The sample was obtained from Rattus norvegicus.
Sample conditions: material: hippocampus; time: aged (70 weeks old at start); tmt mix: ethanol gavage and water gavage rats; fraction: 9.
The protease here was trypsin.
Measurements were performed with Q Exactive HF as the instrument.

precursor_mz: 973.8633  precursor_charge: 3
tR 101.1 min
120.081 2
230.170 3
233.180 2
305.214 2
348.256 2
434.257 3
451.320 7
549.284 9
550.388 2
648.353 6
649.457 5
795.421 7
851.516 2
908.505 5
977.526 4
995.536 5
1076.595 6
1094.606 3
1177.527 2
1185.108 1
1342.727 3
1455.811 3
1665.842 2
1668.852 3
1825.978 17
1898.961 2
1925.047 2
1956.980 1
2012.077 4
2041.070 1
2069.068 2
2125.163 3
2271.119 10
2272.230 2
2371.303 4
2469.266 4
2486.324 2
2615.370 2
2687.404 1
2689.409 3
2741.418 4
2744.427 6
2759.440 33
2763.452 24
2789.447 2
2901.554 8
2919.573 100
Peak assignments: -
Shortlist: unidentified
Measured neutral mass: 2918.568 Da